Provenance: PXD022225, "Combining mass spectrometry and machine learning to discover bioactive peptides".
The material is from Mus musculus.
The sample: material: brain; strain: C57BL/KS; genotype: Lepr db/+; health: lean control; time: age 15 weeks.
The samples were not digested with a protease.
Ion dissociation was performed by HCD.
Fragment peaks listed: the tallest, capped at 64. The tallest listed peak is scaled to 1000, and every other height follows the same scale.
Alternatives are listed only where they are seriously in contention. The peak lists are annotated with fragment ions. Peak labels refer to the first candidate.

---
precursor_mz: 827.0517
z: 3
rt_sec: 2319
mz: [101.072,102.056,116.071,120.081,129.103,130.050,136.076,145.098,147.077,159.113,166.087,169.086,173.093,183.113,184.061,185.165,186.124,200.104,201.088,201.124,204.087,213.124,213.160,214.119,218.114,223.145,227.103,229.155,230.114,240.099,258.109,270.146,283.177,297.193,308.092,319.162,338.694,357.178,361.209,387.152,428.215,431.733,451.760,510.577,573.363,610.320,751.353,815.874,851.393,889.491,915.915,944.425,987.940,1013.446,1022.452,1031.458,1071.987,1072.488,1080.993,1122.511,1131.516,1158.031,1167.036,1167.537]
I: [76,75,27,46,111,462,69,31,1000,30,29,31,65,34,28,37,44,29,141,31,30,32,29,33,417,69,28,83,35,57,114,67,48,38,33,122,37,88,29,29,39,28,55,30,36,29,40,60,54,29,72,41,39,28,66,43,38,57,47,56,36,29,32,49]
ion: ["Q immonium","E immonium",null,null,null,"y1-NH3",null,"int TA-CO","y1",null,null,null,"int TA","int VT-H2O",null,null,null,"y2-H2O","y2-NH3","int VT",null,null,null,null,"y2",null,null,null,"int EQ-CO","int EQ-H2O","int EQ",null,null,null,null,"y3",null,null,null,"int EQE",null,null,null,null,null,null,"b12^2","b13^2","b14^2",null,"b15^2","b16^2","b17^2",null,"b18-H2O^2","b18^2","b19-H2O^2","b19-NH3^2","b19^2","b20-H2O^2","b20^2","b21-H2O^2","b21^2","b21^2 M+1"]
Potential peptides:
1. MKARELEQEEEQEAEGSSVTAQ 90%
Calculated mass: 2478.1180 Da
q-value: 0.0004
Source protein: Calcitonin gene-related peptide 1 (Calca, Q99JA0)
Location: 59-80
Species: Mus musculus